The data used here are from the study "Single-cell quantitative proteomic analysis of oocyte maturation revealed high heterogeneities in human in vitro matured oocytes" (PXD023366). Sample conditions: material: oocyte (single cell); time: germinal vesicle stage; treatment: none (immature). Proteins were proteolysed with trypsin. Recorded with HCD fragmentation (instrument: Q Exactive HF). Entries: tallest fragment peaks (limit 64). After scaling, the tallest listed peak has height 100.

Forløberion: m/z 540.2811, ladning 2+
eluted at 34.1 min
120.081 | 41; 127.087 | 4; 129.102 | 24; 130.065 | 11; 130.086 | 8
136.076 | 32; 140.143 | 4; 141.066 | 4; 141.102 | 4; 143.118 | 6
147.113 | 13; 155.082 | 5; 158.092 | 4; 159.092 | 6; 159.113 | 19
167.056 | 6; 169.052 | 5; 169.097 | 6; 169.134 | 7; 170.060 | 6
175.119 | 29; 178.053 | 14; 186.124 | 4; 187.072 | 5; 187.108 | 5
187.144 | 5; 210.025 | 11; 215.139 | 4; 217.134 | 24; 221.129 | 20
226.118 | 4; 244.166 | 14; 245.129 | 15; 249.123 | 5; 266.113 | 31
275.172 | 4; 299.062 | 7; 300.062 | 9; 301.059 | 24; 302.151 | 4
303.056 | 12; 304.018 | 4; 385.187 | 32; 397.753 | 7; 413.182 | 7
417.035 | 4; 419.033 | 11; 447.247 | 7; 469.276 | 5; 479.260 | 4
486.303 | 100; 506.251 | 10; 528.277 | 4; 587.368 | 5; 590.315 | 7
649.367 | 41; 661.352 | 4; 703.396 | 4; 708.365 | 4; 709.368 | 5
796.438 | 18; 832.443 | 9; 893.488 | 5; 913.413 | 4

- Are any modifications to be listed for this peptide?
  No, none.

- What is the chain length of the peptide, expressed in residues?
  Length: 9 residues.

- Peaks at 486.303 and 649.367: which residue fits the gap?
  Delta = 163.064; match: tyrosine (Y) (residue mass 163.063).

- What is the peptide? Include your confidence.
  1. EGPFYPTLR (prob. 0.99)

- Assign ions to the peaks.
  486.303 y4; 649.367 y5; 120.081 imm(F); 136.076 imm(Y); 266.113 b3-18; 175.119 y1; 217.134 internal PF-28; 796.438 y6; 245.129 internal PF; 447.247 y7(2+); 413.182 b4-18; 187.144 internal TL-28; 155.082 internal GP; 469.276 y4-17; 893.488 y7; 187.072 b2; 215.139 internal TL; 127.087 internal GP-28; 158.092 y1-17; 302.151 internal GPF

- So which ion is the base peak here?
  m/z 486.303 = y4; the last 4 residues (PTLR), charge 1+.

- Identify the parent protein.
  Malignant T-cell-amplified sequence 1 (MCTS1, Q9ULC4), residues 75 to 83.